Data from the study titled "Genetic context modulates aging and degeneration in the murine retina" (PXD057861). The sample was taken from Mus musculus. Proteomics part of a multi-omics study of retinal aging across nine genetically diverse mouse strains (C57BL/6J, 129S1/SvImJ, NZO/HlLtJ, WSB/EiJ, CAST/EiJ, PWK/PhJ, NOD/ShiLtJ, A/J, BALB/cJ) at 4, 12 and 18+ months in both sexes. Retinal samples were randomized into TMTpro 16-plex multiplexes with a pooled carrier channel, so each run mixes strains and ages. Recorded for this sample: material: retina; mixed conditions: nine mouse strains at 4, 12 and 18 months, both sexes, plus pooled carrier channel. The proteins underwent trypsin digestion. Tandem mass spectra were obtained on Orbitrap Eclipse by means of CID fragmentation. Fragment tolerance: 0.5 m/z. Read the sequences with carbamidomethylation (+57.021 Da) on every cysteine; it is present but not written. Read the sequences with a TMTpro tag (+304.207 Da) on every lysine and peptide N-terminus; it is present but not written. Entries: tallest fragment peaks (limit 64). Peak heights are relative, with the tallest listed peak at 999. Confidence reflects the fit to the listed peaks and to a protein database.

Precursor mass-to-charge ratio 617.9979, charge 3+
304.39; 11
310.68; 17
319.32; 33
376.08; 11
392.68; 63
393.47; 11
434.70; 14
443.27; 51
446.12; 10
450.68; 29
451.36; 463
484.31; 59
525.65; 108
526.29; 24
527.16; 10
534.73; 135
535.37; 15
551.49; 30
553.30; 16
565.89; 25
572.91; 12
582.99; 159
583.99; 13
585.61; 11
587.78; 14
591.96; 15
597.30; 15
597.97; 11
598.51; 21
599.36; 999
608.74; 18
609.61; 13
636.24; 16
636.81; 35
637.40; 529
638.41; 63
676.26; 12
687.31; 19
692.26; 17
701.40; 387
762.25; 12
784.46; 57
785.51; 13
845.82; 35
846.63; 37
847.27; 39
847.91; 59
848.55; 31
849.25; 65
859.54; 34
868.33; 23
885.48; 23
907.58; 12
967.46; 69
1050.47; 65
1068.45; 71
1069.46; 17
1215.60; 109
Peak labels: y2++ at 319.32 | y3++ at 392.68 | y4++ at 443.27 | y1+ at 451.36 | b7-H2O++ at 525.65 | b7++ at 534.73 | y2+ at 637.40 | b9++ at 701.40 | y3+ at 784.46 | y3+ M+1 at 785.51 | b5+ at 868.33 | y4+ at 885.48 | b6+ at 967.46 | b7-H2O+ at 1050.47 | b7+ at 1068.45 | b7+ M+1 at 1069.46 | b8+ at 1215.60
Rank 1: TMTDDVTFWK [0.99]
Mods: only the fixed ones
Monoisotopic mass: 1850.9734 Da
Peptide ends: one end was not made by the enzyme
Residues the ladder does not order: T1-D5